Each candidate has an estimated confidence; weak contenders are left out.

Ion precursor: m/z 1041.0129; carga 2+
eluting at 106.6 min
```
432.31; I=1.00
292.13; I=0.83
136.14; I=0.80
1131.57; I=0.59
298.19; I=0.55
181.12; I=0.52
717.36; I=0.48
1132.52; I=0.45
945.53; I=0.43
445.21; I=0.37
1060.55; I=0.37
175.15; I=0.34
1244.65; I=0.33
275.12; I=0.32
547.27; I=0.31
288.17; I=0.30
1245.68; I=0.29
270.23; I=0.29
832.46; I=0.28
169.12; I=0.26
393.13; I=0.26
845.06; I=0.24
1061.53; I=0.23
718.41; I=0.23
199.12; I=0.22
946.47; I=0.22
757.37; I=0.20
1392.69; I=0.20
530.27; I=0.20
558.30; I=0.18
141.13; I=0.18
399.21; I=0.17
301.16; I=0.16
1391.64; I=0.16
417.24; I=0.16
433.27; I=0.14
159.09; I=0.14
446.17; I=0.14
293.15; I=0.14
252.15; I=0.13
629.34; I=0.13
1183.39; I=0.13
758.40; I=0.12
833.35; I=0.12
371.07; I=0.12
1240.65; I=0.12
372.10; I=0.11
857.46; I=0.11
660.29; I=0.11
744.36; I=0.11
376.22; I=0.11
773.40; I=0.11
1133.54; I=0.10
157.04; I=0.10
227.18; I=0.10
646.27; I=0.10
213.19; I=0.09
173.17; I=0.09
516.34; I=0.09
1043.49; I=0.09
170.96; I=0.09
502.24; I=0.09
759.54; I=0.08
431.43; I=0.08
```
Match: YQTPAEFLADLDAVDGSLR
Certainty: 0.99
Modified residues: none; Molecular formula: C92H141N23O32; Theoretical neutral mass: 2080.0113 Da; Precursor error: -0.0 ppm; Share of listed intensity explained: 58%; Organism: Mycolicibacterium smegmatis; Precursor neutral mass: 2080.011 Da; Order not fixed by the main ion series: Y1-Q2, P4-E6, G16-S17
Peaks accounted for:
ion	m/z
y1-H2O+	157.04
y1+	175.15
y2-H2O+	270.23
b2-NH3+	275.12
y2+	288.17
b2+	292.13
b3-NH3+	376.22
b3+	393.13
y4+	432.31
y4+ 13C	433.27
y5-NH3+	530.27
y5+	547.27
y6-NH3+	629.34
y6+	646.27
y7+	717.36
y7+ 13C	718.41
y8+	832.46
y8+ 13C	833.35
y16++	845.06
y9+	945.53
y9+ 13C	946.47
y10-NH3+	1043.49
y10+	1060.55
y10+ 13C	1061.53
y11+	1131.57
y11+ 13C	1132.52
y12+	1244.65
y12+ 13C	1245.68
y13+	1391.64

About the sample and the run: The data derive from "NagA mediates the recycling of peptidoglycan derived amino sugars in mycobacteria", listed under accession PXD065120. Derived from Mycolicibacterium smegmatis. Conditions of this sample: material: whole cells; medium: Middlebrook 7H9; time: mid-exponential phase (OD600 0.8); genotype: nagA deletion mutant. Digestion of the proteins employed trypsin. The instrument used was Orbitrap Fusion. Fragments were measured at unit resolution, so match them within 0.5 m/z.